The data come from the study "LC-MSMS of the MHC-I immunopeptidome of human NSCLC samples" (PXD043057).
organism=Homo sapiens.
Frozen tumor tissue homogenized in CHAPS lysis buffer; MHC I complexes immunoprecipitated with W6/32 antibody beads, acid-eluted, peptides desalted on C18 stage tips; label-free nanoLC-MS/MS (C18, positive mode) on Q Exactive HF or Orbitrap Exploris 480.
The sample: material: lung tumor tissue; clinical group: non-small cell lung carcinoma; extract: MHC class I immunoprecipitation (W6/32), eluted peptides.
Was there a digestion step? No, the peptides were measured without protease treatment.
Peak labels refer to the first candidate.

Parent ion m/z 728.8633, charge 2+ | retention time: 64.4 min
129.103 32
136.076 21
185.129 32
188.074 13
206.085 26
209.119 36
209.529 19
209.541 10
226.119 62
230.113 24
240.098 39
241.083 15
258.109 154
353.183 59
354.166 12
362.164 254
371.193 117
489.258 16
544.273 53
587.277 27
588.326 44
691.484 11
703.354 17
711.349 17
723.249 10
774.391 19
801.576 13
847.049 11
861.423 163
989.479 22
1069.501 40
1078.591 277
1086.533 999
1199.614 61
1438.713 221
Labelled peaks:
y3	489.258
y4	588.326
y5	703.354
y6	774.391
y7	861.423
y8	989.479
y9	1086.533
y10	1199.614
b2	258.109
b3	371.193
y9-NH3	1069.501
b2-H2O	240.098
b2-NH3	241.083
b3-H2O	353.183
b3-NH3	354.166
a2	230.113
internal PQ	226.119
Plausible peptides:
1. QELPQSADVQRW: high
PTMs: none
Molecular formula: C63H97N19O21
Precursor mass error: +1.0 ppm
Bond coverage: 8 of 11
Protein: Nestin (NES, P48681)
Protein's organism: Homo sapiens
Measured neutral mass: 1455.712 Da
Stretches of unproven order: Q1-E2, Q10-W12